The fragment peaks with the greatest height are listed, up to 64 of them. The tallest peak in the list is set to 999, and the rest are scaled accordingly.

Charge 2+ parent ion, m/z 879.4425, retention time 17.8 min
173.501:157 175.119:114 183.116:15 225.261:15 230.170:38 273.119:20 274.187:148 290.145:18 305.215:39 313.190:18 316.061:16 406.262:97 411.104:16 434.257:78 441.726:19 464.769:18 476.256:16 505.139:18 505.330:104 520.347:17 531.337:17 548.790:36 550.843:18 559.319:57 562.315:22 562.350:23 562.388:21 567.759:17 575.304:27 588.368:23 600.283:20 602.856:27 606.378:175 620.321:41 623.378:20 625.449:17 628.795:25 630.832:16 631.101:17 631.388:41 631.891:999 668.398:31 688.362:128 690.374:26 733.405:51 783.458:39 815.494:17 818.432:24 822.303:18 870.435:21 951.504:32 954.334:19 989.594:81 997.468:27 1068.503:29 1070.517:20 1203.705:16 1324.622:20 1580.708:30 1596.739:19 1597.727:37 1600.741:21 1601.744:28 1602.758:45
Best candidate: (tmtpro)-EQQAGHDEGVLDR [very strong, 99%]
PTMs: a TMTpro tag on the N-terminus | Molecular formula: C66[13C]7H117N21[15N]2O27 | Precursor mass error: +2.3 ppm | Share of listed intensity explained: 23% | Bond coverage: 10 of 12 | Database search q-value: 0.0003 | From protein: receptor protein serine/threonine kinase (Bmpr2, F1LQC5) | Taxon: Rattus norvegicus | Neutral mass: 1756.870 Da | Residues the ladder does not order: H6-D7, V10-L11
Fragment ions: y1 (175.119) | y2-NH3 (273.119) | y2 (290.145) | whole tag (305.215) | a1 (406.262) | b1 (434.257) | y5 (559.319) | b2 (562.315) | b8(2+) (600.283) | b9(2+) (628.795) | y6 (688.362) | b3 (690.374) | b5 (818.432) | precursor-H2O(2+) (870.435) | y9 (997.468) | y10 (1068.503) | b7 (1070.517) | y12 (1324.622)

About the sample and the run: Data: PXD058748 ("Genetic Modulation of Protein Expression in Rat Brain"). Taxonomy: Rattus norvegicus. The proteins had been digested by trypsin. The peptide ions were fragmented by HCD; the mass spectrometer was Orbitrap Fusion.